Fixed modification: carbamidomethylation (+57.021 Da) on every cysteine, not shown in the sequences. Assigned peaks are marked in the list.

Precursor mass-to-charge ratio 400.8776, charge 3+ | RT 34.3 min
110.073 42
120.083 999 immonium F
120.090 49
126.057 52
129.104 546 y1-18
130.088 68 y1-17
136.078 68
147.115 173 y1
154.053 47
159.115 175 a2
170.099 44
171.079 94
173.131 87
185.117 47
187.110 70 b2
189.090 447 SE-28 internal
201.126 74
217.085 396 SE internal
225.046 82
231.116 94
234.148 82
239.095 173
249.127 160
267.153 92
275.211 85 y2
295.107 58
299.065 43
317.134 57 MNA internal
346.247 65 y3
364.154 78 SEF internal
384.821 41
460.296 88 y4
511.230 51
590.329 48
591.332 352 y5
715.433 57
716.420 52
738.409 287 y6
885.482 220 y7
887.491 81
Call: VSEFFMNAKK
Chance of being right: 99%
Mods: none | Protein match: Inhibitor of growth protein 3 (ING3, Q9NXR8) | Position in protein: 43-52 | Residues the ladder does not order: V1-S2

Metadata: Source organism: Homo sapiens. Proteins were digested with trypsin. Fragmentation mode: HCD.